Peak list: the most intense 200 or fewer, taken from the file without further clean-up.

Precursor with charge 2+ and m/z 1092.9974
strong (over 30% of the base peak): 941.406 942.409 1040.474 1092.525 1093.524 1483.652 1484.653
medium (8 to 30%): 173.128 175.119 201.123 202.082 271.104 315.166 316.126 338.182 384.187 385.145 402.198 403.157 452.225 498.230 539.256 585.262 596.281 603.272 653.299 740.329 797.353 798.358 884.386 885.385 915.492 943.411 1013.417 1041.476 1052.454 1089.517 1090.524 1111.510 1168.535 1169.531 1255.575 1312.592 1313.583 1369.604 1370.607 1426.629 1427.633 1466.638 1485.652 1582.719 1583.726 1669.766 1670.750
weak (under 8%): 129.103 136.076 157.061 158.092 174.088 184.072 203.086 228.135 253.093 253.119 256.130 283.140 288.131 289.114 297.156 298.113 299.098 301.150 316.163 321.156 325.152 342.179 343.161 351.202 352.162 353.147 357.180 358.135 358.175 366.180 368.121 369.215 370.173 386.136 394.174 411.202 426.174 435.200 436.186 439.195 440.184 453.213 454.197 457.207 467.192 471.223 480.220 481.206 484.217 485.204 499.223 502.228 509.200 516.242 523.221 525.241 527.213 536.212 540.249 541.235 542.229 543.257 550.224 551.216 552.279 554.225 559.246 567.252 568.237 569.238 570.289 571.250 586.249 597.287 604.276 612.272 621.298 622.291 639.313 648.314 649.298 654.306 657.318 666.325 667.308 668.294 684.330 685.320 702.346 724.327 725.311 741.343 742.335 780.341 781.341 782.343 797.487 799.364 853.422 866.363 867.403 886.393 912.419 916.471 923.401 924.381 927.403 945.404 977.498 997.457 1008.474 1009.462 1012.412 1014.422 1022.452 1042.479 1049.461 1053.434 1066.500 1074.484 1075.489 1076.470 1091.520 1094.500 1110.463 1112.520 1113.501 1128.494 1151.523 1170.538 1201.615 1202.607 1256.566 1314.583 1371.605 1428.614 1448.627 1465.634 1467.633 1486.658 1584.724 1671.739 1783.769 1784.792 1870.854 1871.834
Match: SINSNSVGGGGSGAVGSGSGGSNYR
Conf.: 0.99
Alternatives: nothing close
Elemental formula: C85H137N31O37
Calculated monoisotopic mass: 2183.9792 Da
Explained intensity: 65%
Bonds covered: 23 of 24
Neutral mass: 2183.980 Da
Residues whose order the peaks leave open: S1-I2
Peak labels:
  1483.652 y18
  941.406 y10
  1484.653 y18 13C
  942.409 y10 13C
  1040.474 y11
  202.082 int NS
  797.353 y8
  173.128 a2
  1426.629 y17
  1485.652 y18 13C2
  1168.535 y13
  175.119 y1
  201.123 b2
  653.299 y6
  884.386 y9
  1582.719 y19
  1427.633 y17 13C
  1369.604 y16
  1041.476 y11 13C
  1169.531 y13 13C
  1312.592 y15
  315.166 b3
  403.157 int NSNS
  585.262 b6-H2O
  1370.607 y16 13C
  740.329 y7
  338.182 y2
  603.272 b6
  1583.726 y19 13C
  1255.575 y14
  596.281 y5
  271.104 int SNS-H2O
  316.126 int NSN
  885.385 y9 13C
  498.230 b5-H2O
  798.358 y8 13C
  1111.510 y12
  943.411 y10 13C2
  402.198 b4
  452.225 y3
  384.187 b4-H2O
  539.256 y4
  1466.638 y18-H2O 13C
  289.114 int SNS
  586.249 b6-NH3
  654.306 y6 13C
  298.113 int NSN-H2O
  1112.520 y12 13C
  924.381 y10-NH3
  174.088 int NS-CO
  1465.634 y18-H2O
  923.401 y10-H2O
  283.140 int NSV-H2O
  184.072 int NS-H2O
  604.276 b6 13C
  799.364 y8 13C2
  684.330 b7-H2O
  742.335 y18++
  1371.605 y16 13C2
  1042.479 y11 13C2
  297.156 b3-H2O
  228.135 int IN
  1584.724 y19 13C2
  435.200 y3-NH3
  1170.538 y13 13C2
  158.092 y1-NH3
  301.150 int NSV
  886.393 y9 13C2
  321.156 y2-NH3
  597.287 y5 13C
  1467.633 y18-H2O 13C2
  1486.658 y18 13C3
  516.242 b5
  136.076 Imm-Y
  912.419 b11-H2O
  1128.494 b14-NH3
  702.346 b7
  927.403 y22-NH3++
  1074.484 b13
  358.175 int NSVG
  203.086 int NS 13C

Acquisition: This one is from Drosophila melanogaster. Protein digestion was performed with trypsin. The fragmentation method was HCD, and the measurements were made on Q Exactive.